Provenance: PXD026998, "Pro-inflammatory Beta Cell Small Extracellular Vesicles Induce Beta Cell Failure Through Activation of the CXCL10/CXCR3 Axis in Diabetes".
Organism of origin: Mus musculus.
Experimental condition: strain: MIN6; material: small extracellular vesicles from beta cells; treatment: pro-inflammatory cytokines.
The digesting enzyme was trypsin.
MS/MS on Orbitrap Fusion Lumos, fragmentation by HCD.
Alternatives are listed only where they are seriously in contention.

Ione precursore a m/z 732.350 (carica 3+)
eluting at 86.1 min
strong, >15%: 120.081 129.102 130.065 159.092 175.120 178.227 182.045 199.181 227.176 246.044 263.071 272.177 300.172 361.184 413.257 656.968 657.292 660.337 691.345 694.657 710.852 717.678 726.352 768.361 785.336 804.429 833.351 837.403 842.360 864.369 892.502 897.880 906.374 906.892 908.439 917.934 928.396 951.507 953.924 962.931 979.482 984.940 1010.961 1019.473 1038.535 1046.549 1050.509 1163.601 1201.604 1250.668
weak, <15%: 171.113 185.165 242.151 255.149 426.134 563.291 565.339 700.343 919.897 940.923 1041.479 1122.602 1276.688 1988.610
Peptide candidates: {"ILLQGTPVAQMTEDAIDGER + a calcium ion in place of two protons (+37.947 Da) (site open)": "40%"}
Ions assigned: 227.18 b2, 199.18 a2, 984.94 y18²⁺, 361.18 y3, 864.37 y16²⁺, 694.66 y19³⁺, 726.35 precursor-H2O³⁺, 928.40 y17²⁺, 175.12 y1, 660.34 y6, 785.34 y14²⁺, 1041.48 y19²⁺